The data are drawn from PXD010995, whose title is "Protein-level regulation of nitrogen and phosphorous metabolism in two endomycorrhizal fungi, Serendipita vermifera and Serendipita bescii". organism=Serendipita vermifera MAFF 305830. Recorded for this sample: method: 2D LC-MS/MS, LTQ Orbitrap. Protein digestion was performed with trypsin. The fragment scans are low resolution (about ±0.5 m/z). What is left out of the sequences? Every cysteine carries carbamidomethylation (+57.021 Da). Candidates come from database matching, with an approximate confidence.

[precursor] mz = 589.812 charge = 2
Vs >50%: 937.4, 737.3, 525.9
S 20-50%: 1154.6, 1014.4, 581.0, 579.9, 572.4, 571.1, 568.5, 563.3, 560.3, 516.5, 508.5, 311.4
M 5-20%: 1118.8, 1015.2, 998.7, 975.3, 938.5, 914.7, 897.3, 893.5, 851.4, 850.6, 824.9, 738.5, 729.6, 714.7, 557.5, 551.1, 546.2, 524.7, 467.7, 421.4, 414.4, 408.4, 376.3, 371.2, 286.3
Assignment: AGISLNDN(deam)FVK
Confidence: 0.70
Close rivals: AGISLN(deam)DNFVK, probability 0.25
Species: Serendipita vermifera
Measured neutral mass: 1177.609 Da
Matched peaks, assuming the first: 376.3 y(3)-17 | 508.5 y(4) | 525.9 y(9)^2 | 737.3 y(6) | 738.5 y(6) iso1 | 850.6 y(7) | 937.4 y(8) | 938.5 y(8) iso1 | 1014.4 b(10)-18